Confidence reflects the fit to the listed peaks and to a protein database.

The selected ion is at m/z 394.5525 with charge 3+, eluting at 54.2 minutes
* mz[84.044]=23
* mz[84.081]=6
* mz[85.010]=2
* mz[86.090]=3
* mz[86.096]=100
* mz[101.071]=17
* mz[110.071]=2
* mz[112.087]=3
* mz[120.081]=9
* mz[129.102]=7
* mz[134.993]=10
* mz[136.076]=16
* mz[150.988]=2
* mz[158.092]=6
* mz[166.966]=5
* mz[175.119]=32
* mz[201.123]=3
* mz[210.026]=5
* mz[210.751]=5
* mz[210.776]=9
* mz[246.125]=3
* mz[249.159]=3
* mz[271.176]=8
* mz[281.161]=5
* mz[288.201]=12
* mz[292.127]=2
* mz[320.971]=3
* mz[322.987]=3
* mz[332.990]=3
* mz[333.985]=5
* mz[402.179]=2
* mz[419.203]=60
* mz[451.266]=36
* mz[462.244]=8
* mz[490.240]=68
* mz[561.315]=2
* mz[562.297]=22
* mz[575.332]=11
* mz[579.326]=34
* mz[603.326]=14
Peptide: RFN[+0.9840]ALQYLR (0.90)
Modified residues: deamidation on N3 | Chemical formula: C54H84N16O14 | Calculated mass: 1180.6353 Da | Error: +0.3 ppm | Explained intensity: 85% | Taxon: Homo sapiens | Precursor neutral mass: 1180.636 Da | Residues whose order the peaks leave open: R1-N3
Fragment ions: 86.096 -> imm. L/I, 490.240 -> b4, 419.203 -> b3, 451.266 -> y3, 579.326 -> y4, 175.119 -> y1, 84.044 -> imm. Q-NH3, 562.297 -> y4-NH3, 101.071 -> imm. Q, 136.076 -> imm. Y, 603.326 -> b5, 288.201 -> y2, 575.332 -> a5, 120.081 -> imm. F, 462.244 -> a4, 271.176 -> y2-NH3, 158.092 -> y1-NH3, 112.087 -> imm. R-NH3, 292.127 -> int. QY, 561.315 -> y4-H2O, 402.179 -> b3-NH3

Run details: Sample species: Homo sapiens. Recorded for this sample: material: aortic valve leaflet; extract: 4 M guanidine hydrochloride extract (core matrisome), deglycosylated. Enzyme used for proteolysis: trypsin. The spectra come from Q Exactive HF, and fragmentation was by HCD.